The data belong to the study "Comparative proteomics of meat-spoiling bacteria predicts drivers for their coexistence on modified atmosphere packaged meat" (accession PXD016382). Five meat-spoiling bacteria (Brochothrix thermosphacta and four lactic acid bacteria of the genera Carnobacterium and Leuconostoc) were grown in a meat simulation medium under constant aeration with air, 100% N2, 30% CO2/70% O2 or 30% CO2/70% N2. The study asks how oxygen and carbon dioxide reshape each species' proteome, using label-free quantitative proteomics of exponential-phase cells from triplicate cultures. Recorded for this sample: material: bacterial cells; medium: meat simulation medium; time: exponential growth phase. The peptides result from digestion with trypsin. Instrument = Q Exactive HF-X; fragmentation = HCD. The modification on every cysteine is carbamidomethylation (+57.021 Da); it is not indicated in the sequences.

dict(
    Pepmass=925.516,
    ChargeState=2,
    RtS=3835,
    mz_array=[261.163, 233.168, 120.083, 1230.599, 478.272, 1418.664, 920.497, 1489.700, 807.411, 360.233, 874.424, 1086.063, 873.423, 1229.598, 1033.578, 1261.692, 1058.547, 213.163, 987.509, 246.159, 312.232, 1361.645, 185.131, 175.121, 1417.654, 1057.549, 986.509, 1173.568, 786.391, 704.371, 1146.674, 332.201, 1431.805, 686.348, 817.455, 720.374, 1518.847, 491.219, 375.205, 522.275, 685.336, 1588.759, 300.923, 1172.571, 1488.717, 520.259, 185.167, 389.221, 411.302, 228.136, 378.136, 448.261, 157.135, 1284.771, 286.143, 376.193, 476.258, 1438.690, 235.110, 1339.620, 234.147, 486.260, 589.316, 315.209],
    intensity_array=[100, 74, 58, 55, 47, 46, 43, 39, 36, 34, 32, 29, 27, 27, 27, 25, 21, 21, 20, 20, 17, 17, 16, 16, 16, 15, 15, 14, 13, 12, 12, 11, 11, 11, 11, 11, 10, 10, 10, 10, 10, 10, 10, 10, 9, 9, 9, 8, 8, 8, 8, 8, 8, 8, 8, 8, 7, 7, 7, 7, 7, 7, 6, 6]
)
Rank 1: LAFSGIDLIISNQPFSK
Match confidence: almost certain, 99%
Modifications: none | Calculated mass: 1848.9985 Da | Cleavages seen: 12 of 16 | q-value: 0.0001 | Species: Carnobacterium divergens | Precursor neutral mass: 1849.017 Da
Labelled peaks:
mz,ion
120.083,Imm-F
157.135,a2
185.131,b2
234.147,y2
286.143,internal GID
332.201,b3
448.261,a5
476.258,b5
478.272,y4
704.371,b7
720.374,y6
807.411,y7
817.455,b8
920.497,y8
1033.578,y9
1146.674,y10
1261.692,y11
1431.805,y13
1518.847,y14
Apparently also in the isolation window: FLVAGMGDALSTYFEAR (2+, m/z 924.46): y1 175.121, y2 246.159, b2 261.163, b3 360.233, y3 375.205, y4 522.275, y5 685.336, y6 786.391, y7 873.423, y8 986.509, y9 1057.549, y10 1172.571, y11 1229.598, y13 1417.654